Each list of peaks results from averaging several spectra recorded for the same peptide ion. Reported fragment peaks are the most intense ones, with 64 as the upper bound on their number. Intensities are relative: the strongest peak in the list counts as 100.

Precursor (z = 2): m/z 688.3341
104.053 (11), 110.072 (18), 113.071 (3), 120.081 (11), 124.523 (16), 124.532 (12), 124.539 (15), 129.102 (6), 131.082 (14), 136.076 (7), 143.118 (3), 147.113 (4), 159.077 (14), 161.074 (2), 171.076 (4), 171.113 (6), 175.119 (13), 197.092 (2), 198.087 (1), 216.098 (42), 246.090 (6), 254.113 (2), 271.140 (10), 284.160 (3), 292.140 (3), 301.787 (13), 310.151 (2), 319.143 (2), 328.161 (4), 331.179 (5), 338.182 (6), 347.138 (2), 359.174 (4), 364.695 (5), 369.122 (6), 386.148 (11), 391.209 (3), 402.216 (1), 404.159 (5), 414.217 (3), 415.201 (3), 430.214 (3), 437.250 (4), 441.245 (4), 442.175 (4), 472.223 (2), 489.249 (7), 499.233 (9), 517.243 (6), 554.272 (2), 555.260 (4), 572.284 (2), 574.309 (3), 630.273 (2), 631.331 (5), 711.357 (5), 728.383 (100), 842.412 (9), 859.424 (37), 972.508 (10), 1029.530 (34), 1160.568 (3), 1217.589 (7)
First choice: SAGMGLMPGHVYR (very high)
Mods: none | Formula: C59H94N18O16S2 | Share of listed intensity explained: 73% | Species: Escherichia coli | Order taken from the database: S1-A2
Annotation: 104.053: Imm-M; 110.072: Imm-H; 131.082: a2; 136.076: Imm-Y; 143.118: internal GL-CO; 159.077: b2; 171.113: internal GL; 175.119: y1; 198.087: b3-H2O; 216.098: b3; 246.090: internal GMG; 292.140: internal PGH; 319.143: a4; 338.182: y2; 347.138: b4; 359.174: internal GMGL; 364.695: y6++; 386.148: b5-H2O; 391.209: internal PGHV; 404.159: b5; 430.214: y7++; 437.250: y3; 489.249: a6; 499.233: b6-H2O; 517.243: b6; 554.272: internal PGHVY; 574.309: y4; 630.273: b7-H2O; 631.331: y5; 711.357: y6-NH3; 728.383: y6; 859.424: y7; 972.508: y8; 1029.530: y9; 1160.568: y10; 1217.589: y11

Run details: The biological material was derived from Escherichia coli. Fragmented by HCD.